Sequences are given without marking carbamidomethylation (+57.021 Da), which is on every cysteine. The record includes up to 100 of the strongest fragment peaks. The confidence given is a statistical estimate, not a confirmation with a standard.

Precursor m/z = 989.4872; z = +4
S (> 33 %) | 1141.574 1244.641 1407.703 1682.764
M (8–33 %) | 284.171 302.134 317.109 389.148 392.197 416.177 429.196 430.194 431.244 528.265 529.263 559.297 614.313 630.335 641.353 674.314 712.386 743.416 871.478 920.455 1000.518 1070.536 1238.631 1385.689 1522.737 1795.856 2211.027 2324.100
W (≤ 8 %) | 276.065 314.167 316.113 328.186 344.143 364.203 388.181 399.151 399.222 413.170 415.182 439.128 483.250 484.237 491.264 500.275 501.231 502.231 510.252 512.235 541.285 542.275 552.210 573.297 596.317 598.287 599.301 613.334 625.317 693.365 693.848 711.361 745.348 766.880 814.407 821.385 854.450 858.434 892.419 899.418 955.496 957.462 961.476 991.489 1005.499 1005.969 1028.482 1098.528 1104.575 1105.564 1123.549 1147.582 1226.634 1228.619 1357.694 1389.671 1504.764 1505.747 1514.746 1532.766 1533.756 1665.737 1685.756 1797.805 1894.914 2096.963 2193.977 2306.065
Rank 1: LAEDVLAKDDAPFFVLNSDVICDYPFEQLAQFHK
Estimated probability: 99%
Precursor mass error: +0.3 ppm; Explained intensity: 79%; Bond coverage: 28 of 33; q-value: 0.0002; Protein match: Mannose-1-phosphate guanyltransferase (BJF96_g2840, A0A2J8D1J9); Protein positions: 92-125; Measured neutral mass: 3953.920 Da
Peak assignments: 1244.641 y(10), 1682.764 y(13), 1407.703 y(11), 1141.574 b(11), 630.335 y(5), 1385.689 b(13), 416.177 internal NSDV, 1795.856 y(14), 2211.027 y(18), 614.313 y(10)-NH3++, 559.297 y(4), 743.416 y(6), 528.265 b(5), 392.197 internal PFF, 712.386 b(7), 317.109 internal NSD, 641.353 b(6), 2324.100 y(19), 430.194 internal AKDD, 431.244 y(3), 871.478 y(7), 1000.518 y(8), 1238.631 b(12), 429.196 b(4), 1070.536 b(10), 389.148 internal ICD, 302.134 internal SDV, 284.171 y(2), 1522.737 y(12), 276.065 internal CD, 1147.582 y(9), 314.167 b(3), 491.264 internal PFFV, 542.275 y(4)-NH3, 1665.737 y(13)-NH3, 1226.634 y(10)-H2O, 2096.963 y(17), 1504.764 a(14), 399.151 internal DDAP, 316.113 internal AED, 1123.549 b(11)-H2O, 502.231 internal PFEQ, 510.252 b(5)-H2O, 1357.694 a(13), 328.186 internal DVL, 439.128 internal CDY, 766.880 b(14)++, 2306.065 y(19)-H2O, 2193.977 y(18)-NH3, 1532.766 b(14), 415.182 internal AEDV, 399.222 internal DVLA, 1894.914 y(15), 854.450 y(7)-NH3, 955.496 b(9), 1514.746 b(14)-H2O, 344.143 internal EDV, 552.210 internal ICDY, 1389.671 y(11)-H2O, 541.285 y(4)-H2O

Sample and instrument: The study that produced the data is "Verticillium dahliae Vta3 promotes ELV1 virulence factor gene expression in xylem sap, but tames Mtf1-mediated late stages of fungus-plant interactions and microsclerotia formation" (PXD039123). Source species: Verticillium dahliae JR2. For digestion, trypsin was used. MS/MS acquired on Q Exactive HF. Multiply charged fragments may be listed at their singly charged m/z, since the data were charge-deconvoluted.